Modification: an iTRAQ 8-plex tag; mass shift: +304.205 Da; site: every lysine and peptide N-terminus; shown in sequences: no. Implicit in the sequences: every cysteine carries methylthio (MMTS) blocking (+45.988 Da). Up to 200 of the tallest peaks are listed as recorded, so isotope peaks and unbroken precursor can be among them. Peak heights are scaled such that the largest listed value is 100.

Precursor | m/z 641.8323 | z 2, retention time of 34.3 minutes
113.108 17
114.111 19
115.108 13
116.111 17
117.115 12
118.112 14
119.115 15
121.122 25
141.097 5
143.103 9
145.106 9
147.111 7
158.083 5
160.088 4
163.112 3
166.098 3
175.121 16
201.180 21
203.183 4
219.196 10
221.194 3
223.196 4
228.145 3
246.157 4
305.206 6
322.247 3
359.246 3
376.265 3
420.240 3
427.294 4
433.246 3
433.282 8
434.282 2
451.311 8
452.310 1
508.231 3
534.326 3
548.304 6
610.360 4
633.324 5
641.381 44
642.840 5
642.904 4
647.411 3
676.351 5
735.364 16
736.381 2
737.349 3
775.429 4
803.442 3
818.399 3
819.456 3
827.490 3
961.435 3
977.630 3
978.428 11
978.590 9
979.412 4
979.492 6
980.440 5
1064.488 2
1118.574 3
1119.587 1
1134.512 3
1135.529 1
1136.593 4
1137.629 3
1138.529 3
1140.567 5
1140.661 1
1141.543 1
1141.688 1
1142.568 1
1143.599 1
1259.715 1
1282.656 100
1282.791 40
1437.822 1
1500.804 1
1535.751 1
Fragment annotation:
y1+ +R	175.121
y2+ +A	246.157
y3+ +I	359.246
y4+ +C	508.231
y6+ +QV	735.364
b2+ +QD	548.304
b3+ +Q	676.351
b4+ +V	775.429
y2-H2O+	228.145
p-NH3++	633.324
p+	1282.656
tag reporter	113.108
tag reporter	114.111
tag reporter	115.108
tag reporter	116.111
tag reporter	117.115
tag reporter	118.112
tag reporter	119.115
tag reporter	121.122
First choice: QDQVCIAR
Certainty: 90%
PTMs: only the fixed ones; Theoretical neutral mass: 1281.6476 Da; Share of listed intensity explained: 48%; Cleavages seen: 6 of 7; Residues the ladder does not order: Q1-D2

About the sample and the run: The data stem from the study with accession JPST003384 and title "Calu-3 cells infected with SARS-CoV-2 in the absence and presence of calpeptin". Source species: Homo sapiens. Experimental condition: strain: Calu-3; material: cells. The proteins had been digested by trypsin. The data come from TripleTOF 5600.